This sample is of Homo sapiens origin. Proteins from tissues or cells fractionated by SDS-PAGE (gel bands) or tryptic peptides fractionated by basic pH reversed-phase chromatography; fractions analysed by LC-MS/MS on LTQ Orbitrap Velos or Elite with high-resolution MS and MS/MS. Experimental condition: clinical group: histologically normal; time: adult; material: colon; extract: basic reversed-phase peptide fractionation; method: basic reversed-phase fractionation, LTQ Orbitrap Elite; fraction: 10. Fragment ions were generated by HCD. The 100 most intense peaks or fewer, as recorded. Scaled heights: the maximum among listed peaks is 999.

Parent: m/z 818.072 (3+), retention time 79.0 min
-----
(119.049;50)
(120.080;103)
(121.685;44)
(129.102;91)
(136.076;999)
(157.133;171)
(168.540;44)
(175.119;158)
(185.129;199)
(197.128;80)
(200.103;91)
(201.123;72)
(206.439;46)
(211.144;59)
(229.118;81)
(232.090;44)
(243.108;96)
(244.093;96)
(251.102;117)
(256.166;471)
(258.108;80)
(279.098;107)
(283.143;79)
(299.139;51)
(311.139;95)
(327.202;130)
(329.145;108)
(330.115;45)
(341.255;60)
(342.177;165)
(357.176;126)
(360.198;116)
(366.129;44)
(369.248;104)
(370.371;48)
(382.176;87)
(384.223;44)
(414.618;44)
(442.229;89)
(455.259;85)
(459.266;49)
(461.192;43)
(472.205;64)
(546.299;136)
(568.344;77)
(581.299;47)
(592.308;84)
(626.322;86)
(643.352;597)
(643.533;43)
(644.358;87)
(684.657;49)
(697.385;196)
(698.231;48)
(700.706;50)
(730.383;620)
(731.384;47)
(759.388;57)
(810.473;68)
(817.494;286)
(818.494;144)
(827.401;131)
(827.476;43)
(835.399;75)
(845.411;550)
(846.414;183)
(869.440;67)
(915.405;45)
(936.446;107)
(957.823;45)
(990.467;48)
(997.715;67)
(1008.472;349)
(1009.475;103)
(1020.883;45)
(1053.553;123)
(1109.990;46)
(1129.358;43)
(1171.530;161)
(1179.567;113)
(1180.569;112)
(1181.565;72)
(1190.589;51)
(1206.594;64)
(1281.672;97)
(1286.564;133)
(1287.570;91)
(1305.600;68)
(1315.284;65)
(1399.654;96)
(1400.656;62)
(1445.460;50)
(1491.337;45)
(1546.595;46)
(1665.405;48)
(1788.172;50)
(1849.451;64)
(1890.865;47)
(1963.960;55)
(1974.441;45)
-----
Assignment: IAAIAQELNELDYYDSPSVNAR
Certainty: 0.99
Close rivals: nothing close
Elemental formula: C107H166N28O38; Matched intensity: 67%; Protein's organism: Homo sapiens; Neutral mass: 2451.194 Da; Order not fixed by the main ion series: I1-A2, A5-Q6, N9-E10, N20-A21
Peak assignments: 136.076 [imm. Y], 730.383 [y7], 643.352 [y6], 845.411 [y8], 256.166 [b3], 1008.472 [y9], 185.129 [b2], 697.385 [b7], 846.414 [y8 isotope], 157.133 [a2], 1171.530 [y10], 175.119 [y1], 546.299 [y5], 1286.564 [y11], 827.401 [y8-H2O], 327.202 [int AAIA], 357.176 [int ELN], 1053.553 [b10], 251.102 [int DY-CO], 360.198 [y3], 329.145 [int AQE], 279.098 [int DY], 369.248 [b4], 1009.475 [y9 isotope], 1281.672 [b12], 1399.654 [y12], 244.093 [int NE], 1287.570 [y11 isotope], 200.103 [int AQ], 442.229 [int IAQE], 644.358 [y6 isotope], 626.322 [y6-NH3], 229.118 [int LD], 258.108 [int QE], 568.344 [b6], 201.123 [int LD-CO], 810.473 [b8], 472.205 [int NELD], 1400.656 [y12 isotope], 341.255 [a4], 459.266 [y4], 990.467 [y9-H2O], 731.384 [y7 isotope], 366.129 [int YDS], 384.223 [int AIAQ]